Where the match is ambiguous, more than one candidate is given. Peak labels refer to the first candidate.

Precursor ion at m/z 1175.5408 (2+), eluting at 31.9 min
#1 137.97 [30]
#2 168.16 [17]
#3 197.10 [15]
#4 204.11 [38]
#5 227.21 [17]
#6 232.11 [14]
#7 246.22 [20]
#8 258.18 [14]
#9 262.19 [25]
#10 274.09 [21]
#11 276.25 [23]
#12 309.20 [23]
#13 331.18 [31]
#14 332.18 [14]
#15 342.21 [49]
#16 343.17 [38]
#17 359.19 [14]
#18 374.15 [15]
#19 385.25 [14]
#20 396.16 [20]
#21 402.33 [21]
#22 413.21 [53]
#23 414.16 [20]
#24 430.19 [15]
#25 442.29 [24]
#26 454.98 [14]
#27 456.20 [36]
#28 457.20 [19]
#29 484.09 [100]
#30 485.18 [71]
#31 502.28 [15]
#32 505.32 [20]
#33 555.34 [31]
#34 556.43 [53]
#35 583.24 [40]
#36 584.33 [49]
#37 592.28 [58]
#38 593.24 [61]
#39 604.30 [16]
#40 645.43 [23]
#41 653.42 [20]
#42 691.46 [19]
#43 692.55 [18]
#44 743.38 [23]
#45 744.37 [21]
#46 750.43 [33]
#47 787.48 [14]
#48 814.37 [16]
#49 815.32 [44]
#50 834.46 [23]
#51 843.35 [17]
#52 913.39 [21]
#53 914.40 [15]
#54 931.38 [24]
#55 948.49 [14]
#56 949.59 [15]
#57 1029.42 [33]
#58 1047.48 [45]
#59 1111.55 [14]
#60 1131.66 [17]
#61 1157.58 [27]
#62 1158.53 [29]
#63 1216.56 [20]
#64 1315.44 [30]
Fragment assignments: 246.22 y2, 442.29 y4, 556.43 y5, 653.42 y6, 750.43 y7, 948.49 y9, 843.35 b8, 1216.56 b11, 1315.44 b12, 834.46 y8-17, 815.32 a8
Ranked matches:
1) SNSQSDSHDEEVSPTPPNPVVK (confidence 0.90)
Modified residues: none
Formula: C97H152N28O40
Matched intensity: 17%
Cleavages seen: 9 of 21
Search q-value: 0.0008
Source protein: cAMP-dependent protein kinase type I-beta regulatory subunit (PRKAR1B, P31321)
Protein positions: 71-92

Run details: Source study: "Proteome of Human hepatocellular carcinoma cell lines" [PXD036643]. Sampled organism(s): Homo sapiens. The sample: run type: fraction series; strain: HCCLM3; material: cultured cells; health: hepatocellular carcinoma; medium: DMEM with 10% fetal bovine serum; extract: whole-cell lysate tryptic peptides, high-pH reversed-phase fractionated; fraction: 1. Protease used: trypsin. Precursors were fragmented using HCD; instrument: Q Exactive HF. Fragment m/z values are accurate only to about 0.5.